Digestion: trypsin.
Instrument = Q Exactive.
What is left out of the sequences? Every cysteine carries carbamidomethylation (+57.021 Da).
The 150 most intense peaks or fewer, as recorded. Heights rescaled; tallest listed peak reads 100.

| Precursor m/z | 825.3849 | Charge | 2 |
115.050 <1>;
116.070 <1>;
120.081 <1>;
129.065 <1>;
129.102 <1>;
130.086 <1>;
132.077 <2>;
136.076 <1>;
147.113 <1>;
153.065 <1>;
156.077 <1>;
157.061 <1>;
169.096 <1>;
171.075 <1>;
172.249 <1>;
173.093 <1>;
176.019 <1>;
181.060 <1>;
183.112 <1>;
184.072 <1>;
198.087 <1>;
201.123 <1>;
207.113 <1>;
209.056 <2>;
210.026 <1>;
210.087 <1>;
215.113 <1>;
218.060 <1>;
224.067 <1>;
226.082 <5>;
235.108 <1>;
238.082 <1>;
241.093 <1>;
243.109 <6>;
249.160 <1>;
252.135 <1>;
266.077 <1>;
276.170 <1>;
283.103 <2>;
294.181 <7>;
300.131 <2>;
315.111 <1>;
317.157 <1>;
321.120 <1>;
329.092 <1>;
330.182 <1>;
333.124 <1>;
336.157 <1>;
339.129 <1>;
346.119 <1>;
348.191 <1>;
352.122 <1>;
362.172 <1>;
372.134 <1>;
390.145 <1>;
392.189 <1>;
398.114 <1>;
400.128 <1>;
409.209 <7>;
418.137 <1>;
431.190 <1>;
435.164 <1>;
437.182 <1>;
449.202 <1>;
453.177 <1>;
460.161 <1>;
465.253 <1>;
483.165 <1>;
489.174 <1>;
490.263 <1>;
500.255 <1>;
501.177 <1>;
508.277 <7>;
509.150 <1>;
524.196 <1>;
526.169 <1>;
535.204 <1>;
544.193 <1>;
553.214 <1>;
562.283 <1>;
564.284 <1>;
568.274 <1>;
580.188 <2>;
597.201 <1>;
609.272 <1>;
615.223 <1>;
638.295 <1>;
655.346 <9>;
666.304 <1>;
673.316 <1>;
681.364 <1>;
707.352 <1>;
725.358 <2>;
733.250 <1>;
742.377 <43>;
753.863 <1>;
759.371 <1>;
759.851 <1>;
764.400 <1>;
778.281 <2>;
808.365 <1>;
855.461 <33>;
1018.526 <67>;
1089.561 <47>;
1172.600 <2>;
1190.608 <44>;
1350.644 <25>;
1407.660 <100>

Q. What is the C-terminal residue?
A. K (lysine).

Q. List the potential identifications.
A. NQGCTAYISFVDFK, probability 99%

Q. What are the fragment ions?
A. y12 (1407.660), y8 (1018.526), y9 (1089.561), y10 (1190.608), y6 (742.377), y7 (855.461), y11 (1350.644), y5 (655.346), y4 (508.277), y3 (409.209), y2 (294.181), b2 (243.109), b2-NH3 (226.082), b3 (300.131), y10-H2O (1172.600), b7-NH3 (778.281), b3-NH3 (283.103), y13-NH3 2+ (759.851), int. AY (235.108), int. SFVD (449.202), int. FVD (362.172), y2-H2O (276.170), b6-NH3 (615.223), int. GCTA (390.145), b4 (460.161), y4-H2O (490.263), int. AYI (348.191), int. TAY (336.157), y1 (147.113), y1-H2O (129.102), imm(F) (120.081), int. AY-CO (207.113), int. CTA (333.124), int. QGC (346.119), imm(Y) (136.076), int. CTA-H2O (315.111), y1-NH3 (130.086), a2 (215.113), int. GC (218.060), int. IS-H2O (183.112), int. IS (201.123), int. TA (173.093)

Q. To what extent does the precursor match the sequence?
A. The theoretical value, m/z 825.3850, yields a relative error of -0.2 ppm.